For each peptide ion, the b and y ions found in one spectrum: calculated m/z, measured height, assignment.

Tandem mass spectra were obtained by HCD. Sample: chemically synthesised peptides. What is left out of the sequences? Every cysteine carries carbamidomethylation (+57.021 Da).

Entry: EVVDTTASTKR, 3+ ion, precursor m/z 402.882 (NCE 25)
175.119|20 <y1>
229.118|40 <b2>
281.669|30 <y5(2+)>
332.193|120 <y6(2+)>
382.717|370 <y7(2+)>
404.262|30 <y3>
440.230|1000 <y8(2+)>
489.764|550 <y9(2+)>
491.294|110 <y4>
539.299|20 <y10(2+)>
562.331|130 <y5>
663.378|90 <y6>
764.426|40 <y7>
879.453|30 <y8>

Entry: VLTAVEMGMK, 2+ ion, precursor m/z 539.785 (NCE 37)
147.113|200 <y1>
213.160|500 <b2>
278.153|130 <y2>
314.207|60 <b3>
335.175|440 <y3>
383.185|40 <y7(2+)>
385.245|20 <b4>
466.215|620 <y4>
595.258|420 <y5>
694.326|480 <y6>
765.363|390 <y7>
866.411|1000 <y8>
979.495|120 <y9>

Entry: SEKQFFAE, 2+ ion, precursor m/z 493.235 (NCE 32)
148.060|1000 <y1>
217.082|120 <b2>
219.098|590 <y2>
345.177|40 <b3>
366.166|40 <y3>
473.235|150 <b4>
620.304|370 <b5>
767.372|160 <b6>
769.388|210 <y6>
838.409|40 <b7>

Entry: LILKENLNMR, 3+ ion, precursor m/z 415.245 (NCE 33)
175.119|170 <y1>
227.175|120 <b2>
306.159|70 <y2>
420.202|190 <y3>
452.737|460 <y7(2+)>
509.279|190 <y8(2+)>
533.286|120 <y4>
565.821|30 <y9(2+)>
647.329|380 <y5>
776.372|1000 <y6>
904.467|260 <y7>
1017.551|30 <y8>

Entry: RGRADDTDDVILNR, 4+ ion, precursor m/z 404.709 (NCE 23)
175.119|20 <y1>
201.627|10 <y3(2+)>
258.169|50 <y4(2+)>
278.651|10 <b5(2+)>
289.162|80 <y2>
336.165|30 <b6(2+)>
386.688|10 <b7(2+)>
402.246|410 <y3>
444.202|80 <b8(2+)>
501.715|1000 <b9(2+)>
515.330|210 <y4>
551.250|540 <b10(2+)>
607.792|60 <b11(2+)>

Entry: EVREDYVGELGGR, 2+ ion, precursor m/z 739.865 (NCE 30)
175.119|70 <y1>
229.118|10 <b2>
232.140|10 <y2>
289.162|40 <y3>
385.219|100 <b3>
402.246|190 <y4>
514.262|30 <b4>
531.289|30 <y5>
588.310|140 <y6>
625.810|40 <y11(2+)>
629.289|280 <b5>
675.344|1000 <y12(2+)>
687.378|70 <y7>
792.352|30 <b6>
850.442|350 <y8>
891.421|40 <b7>
948.442|40 <b8>
965.469|60 <y9>
1077.485|160 <b9>
1094.511|90 <y10>
1190.569|60 <b10>
1247.590|20 <b11>
1304.612|30 <b12>